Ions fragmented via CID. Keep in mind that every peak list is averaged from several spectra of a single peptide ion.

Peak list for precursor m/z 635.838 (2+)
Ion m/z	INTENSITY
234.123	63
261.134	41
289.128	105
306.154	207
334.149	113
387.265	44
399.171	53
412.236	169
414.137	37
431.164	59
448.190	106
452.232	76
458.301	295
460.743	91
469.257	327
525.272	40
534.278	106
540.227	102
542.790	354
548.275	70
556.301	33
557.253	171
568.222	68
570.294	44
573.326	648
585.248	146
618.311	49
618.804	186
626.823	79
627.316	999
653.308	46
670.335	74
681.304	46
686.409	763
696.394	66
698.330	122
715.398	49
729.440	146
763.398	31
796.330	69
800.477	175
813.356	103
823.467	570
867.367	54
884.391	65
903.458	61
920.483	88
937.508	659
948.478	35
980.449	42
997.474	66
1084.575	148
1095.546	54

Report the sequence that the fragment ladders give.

The precursor appears at m/z 635.838 with charge 2+; its neutral mass is 1269.661 Da.

The y series goes from the C-terminus, and its starting value is water plus a proton (19.018):
y ion 387.265: +368.247 = a stretch of undetermined residues
y ion 458.301: +71.036 = A
y ion 573.326: +115.025 = D
y ion 686.409: +113.083 = L/I
y ion 823.467: +137.058 = H
y ion 937.508: +114.041 = N
y ion 1084.575: +147.067 = F
Subtract the last y ion from the whole peptide (MH+): 186.09 = W

b ions: N-terminus first, starting mass one proton (1.007):
b2 334.149: +333.142 = a gap, perhaps F + W
b3 448.190: +114.041 = N
b4 585.248: +137.058 = H
b5 698.330: +113.082 = L/I
b6 813.356: +115.026 = D
b7 884.391: +71.035 = A
b8 997.474: +113.083 = L/I
Subtract the last b ion from the whole peptide (MH+, less water): 255.18 = a gap, perhaps R + V

Combined: WFNHLDAL(255.18 Da). These steps give only the mass of each gap. L = Leu or Ile.

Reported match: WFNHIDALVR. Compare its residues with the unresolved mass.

255.18 Da is VR, whose residues add up to 255.170.
Its calculated mass is 1269.662 Da, and the precursor gives 1269.661.

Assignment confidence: near certain
Fragment matches: 306.154 (a2); 334.149 (b2); 387.265 (y3); 399.171 (internal-FNH); 412.236 (y7++); 431.164 (b3-NH3); 448.190 (b3); 458.301 (y4); 460.743 (y8-NH3++); 469.257 (y8++); 534.278 (y9-NH3++); 542.790 (y9++); 556.301 (y5-NH3); 557.253 (a4); 568.222 (b4-NH3); 573.326 (y5); 585.248 (b4); 626.823 (precursor-H2O++); 627.316 (precursor-NH3++); 670.335 (a5); 681.304 (b5-NH3); 686.409 (y6); 698.330 (b5); 796.330 (b6-NH3); 813.356 (b6); 823.467 (y7); 867.367 (b7-NH3); 884.391 (b7); 920.483 (y8-NH3); 937.508 (y8); 980.449 (b8-NH3); 997.474 (b8); 1084.575 (y9)